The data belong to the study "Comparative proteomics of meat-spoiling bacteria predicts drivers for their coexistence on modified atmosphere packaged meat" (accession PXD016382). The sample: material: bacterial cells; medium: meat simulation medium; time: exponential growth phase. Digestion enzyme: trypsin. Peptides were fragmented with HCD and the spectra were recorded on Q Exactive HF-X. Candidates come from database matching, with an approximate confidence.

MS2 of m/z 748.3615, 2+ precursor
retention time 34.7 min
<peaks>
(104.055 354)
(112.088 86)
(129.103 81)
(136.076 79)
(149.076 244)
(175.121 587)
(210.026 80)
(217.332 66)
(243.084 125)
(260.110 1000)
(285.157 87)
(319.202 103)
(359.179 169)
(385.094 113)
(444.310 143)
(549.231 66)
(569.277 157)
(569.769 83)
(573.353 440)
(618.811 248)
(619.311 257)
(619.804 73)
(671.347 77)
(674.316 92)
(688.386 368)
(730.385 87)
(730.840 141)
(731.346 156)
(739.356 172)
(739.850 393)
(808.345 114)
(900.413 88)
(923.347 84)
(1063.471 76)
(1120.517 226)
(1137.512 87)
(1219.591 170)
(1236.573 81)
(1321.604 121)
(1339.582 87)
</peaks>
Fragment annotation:
- y1 +R, 175.12
- y3 +IR, 444.31
- y4 +E, 573.35
- y5 +D, 688.39
- y9^2+, 569.28
- y10^2+ +V, 618.81
- b2 +MQ, 260.11
- b3 +V, 359.18
- b7, 808.35
- b11, 1321.60
- y5-17, 671.35
- y9-17, 1120.52
- y10-17, 1219.59
- y11-17^2+, 674.32
- b2-17, 243.08
- p-18^2+, 739.36
- p-17^2+, 739.85
- QVG internal, 285.16
- M immonium, 104.06
- R-17 immonium, 112.09
- Y immonium, 136.08
- y10^2+ M+1, 619.31
Top hit: MQVGYNDDEIRR, probability 99%
Modified residues: none
Precursor mass error: +13.3 ppm
Intensity explained: 75%
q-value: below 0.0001
Observed mass: 1494.708 Da